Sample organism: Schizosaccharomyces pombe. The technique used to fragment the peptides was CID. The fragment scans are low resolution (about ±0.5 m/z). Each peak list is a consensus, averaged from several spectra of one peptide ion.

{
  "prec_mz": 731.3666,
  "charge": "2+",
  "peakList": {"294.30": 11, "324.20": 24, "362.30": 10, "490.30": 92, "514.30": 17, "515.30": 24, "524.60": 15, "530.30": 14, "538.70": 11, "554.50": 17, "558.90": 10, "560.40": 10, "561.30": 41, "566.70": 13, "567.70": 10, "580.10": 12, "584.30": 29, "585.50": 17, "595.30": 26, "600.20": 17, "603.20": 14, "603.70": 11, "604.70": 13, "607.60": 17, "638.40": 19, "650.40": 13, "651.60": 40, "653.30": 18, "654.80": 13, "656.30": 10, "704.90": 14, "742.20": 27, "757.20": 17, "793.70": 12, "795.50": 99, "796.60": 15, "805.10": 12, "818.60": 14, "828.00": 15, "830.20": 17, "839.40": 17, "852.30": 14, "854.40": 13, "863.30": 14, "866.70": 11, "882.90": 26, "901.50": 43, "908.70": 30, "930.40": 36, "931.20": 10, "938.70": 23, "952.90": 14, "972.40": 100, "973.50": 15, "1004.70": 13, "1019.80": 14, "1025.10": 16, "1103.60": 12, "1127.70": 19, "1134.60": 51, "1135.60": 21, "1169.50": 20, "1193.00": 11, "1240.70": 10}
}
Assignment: DDPPEIYAAPVFK (99%)
Formula: C69H100N14O21; Monoisotopic mass: 1460.7187 Da; Share of listed intensity explained: 38%; Backbone bonds with an ion: 6 of 12
Fragment matches:
* 294.30 = y2
* 490.30 = y4
* 561.30 = y5
* 795.50 = y7
* 796.60 = y7 isotope
* 901.50 = b8
* 908.70 = y8
* 972.40 = b9
* 973.50 = b9 isotope
* 1134.60 = y10
* 1135.60 = y10 isotope